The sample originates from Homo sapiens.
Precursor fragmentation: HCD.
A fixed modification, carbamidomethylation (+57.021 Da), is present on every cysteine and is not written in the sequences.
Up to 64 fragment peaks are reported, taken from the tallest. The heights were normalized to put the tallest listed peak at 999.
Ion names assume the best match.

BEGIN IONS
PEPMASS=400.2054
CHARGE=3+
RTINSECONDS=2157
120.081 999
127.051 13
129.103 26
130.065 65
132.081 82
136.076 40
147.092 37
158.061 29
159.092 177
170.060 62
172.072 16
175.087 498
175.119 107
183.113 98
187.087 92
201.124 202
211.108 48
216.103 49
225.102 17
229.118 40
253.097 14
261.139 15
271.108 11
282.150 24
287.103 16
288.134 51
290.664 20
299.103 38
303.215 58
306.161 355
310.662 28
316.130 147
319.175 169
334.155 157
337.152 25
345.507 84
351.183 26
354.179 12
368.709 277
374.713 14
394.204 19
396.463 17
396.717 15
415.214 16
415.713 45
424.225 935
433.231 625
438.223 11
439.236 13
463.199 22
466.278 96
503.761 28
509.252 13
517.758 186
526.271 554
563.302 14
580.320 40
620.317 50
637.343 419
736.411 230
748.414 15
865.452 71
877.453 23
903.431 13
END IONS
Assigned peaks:
* 120.081 = imm F
* 136.076 = imm Y
* 159.092 = imm W
* 172.072 = int(GN)
* 175.119 = y1
* 201.124 = int(EV-CO)
* 211.108 = int(EV-H2O)
* 229.118 = int(EV)
* 282.150 = y4-NH3++
* 288.134 = int(WE-CO)
* 290.664 = y4++
* 303.215 = y2
* 306.161 = a2
* 310.662 = y5-NH3++
* 316.130 = int(WE)
* 319.175 = y5++
* 334.155 = b2
* 351.183 = y8+++
* 368.709 = y6++
* 394.204 = precursor-H2O+++
* 424.225 = y7-H2O++
* 433.231 = y7++
* 463.199 = b3
* 466.278 = y3
* 517.758 = y8-NH3++
* 526.271 = y8++
* 580.320 = y4
* 620.317 = y5-NH3
* 637.343 = y5
* 736.411 = y6
* 865.452 = y7
Likeliest peptide: FWEVGNYKR
Conf.: high, 99%
Modifications: none | Formula: C57H79N15O14 | Mass error: +1.1 ppm | Share of listed intensity explained: 80% | Observed mass: 1197.594 Da | Order not fixed by the main ion series: none